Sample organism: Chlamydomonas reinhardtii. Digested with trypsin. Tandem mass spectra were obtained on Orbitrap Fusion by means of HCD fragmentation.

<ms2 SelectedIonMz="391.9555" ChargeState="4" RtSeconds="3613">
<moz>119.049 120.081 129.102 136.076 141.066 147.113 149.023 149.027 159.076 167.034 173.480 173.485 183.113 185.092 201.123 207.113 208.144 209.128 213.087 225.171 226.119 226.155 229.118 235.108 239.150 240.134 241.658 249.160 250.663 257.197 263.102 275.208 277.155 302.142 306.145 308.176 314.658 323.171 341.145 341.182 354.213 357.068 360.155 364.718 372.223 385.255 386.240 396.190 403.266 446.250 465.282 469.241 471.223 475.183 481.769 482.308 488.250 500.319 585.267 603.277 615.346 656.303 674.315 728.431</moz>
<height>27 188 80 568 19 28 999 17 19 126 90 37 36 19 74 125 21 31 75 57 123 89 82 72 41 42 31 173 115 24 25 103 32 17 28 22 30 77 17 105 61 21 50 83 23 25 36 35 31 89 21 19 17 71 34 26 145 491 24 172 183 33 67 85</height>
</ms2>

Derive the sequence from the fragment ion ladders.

For the precursor at m/z 391.9555 in charge state 4+, the neutral mass is 1563.793 Da.

y series | from C-terminus | start H2O + H+ (19.018):
y1 147.113: +128.095 = K
y2 275.208: +128.095 = K
y3 403.266: +128.058 = Q
y4 500.319: +97.053 = P
y5 615.346: +115.027 = D
y6 728.431: +113.085 = L/I
How far from the last y ion to MH+? 836.37 = residues not identified by this step

Start at 1.007 (a proton) and follow the b series from the N-terminus:
b2 226.155: +225.148 = a gap that may be K + P (this step gives no order)
b3 341.182: +115.027 = D
b4 488.250: +147.068 = F
b5 603.277: +115.027 = D
b6 674.315: +71.038 = A

From b 674.315, y 728.431 and the neutral mass: 163.06 = Y

These steps get as far as [225.148 Da]DFDAYLDPQKK, leaving the gaps open. Leu and Ile weigh the same, so both are written L.

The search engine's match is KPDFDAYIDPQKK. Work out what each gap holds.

225.148 = KP (calculated 225.148)
The peptide's calculated mass is 1563.793 Da.

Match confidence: 0.99
Peak annotations:
  120.081 Imm-F
  129.102 y1-H2O
  136.076 Imm-Y
  147.113 y1
  185.092 int(PD-CO)
  201.123 int(ID-CO)
  207.113 int(AY-CO)
  208.144 b2-H2O
  209.128 b2-NH3
  213.087 int(PD)
  226.119 int(PQ)
  226.155 b2
  229.118 int(ID)
  235.108 int(AY)
  249.160 int(YI-CO)
  250.663 y4++
  257.197 y2-H2O
  263.102 int(DF)
  275.208 y2
  277.155 int(YI)
  302.142 b5++
  308.176 y5++
  323.171 b3-H2O
  341.145 int(DPQ)
  341.182 b3
  354.213 int(PQK)
  360.155 int(PDF)
  364.718 y6++
  385.255 y3-H2O
  386.240 y3-NH3
  403.266 y3
  446.250 y7++
  469.241 int(DPQK)
  471.223 b4-NH3
  475.183 int(PDFD)
  481.769 y8++
  482.308 y4-H2O
  488.250 b4
  500.319 y4
  585.267 b5-H2O
  603.277 b5
  615.346 y5
  656.303 b6-H2O
  674.315 b6
  728.431 y6